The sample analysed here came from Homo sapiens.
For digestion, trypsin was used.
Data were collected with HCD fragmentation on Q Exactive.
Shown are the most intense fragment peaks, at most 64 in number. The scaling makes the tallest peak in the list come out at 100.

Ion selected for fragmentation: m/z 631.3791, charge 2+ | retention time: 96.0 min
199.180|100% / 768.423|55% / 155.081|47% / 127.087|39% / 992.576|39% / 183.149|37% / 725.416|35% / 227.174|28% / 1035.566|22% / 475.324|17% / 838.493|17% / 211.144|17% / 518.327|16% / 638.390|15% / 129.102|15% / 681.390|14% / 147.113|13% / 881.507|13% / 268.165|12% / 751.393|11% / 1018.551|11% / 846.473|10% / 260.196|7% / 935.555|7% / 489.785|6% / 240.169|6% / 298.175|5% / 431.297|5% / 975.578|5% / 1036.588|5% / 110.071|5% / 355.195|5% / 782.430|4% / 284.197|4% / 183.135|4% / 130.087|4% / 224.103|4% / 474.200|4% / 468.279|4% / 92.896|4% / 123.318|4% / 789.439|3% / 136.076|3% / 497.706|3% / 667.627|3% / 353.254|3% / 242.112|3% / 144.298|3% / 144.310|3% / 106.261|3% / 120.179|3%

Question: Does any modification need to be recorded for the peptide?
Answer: Yes, the peptide has carbamylation on K9.

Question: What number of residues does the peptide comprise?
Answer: The peptide is 11 residues long.

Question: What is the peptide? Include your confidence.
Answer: ILGPLSYSK(carb)IK
Assignment confidence: 0.90
Alternatives: none

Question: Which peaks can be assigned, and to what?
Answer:
127.087	internal GP-28
129.102	y1-18
130.087	y1-17
136.076	immonium Y
147.113	y1
155.081	internal GP
183.149	internal PL-28
199.180	a2
211.144	internal PL
227.174	b2
260.196	y2
268.165	internal LGP
284.197	b3
298.175	internal PLS
355.195	internal GPLS
431.297	y3
489.785	y8^2+
518.327	y4
681.390	y5
751.393	y6-17
768.423	y6
881.507	y7
1018.551	y9-17

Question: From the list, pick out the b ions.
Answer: b2 and b3.

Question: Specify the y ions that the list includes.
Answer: y1, y2, y3, y4, y5, y6, y7 and y8.

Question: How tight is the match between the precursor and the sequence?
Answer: Compared with the calculated m/z (631.3794), the error amounts to -0.4 ppm.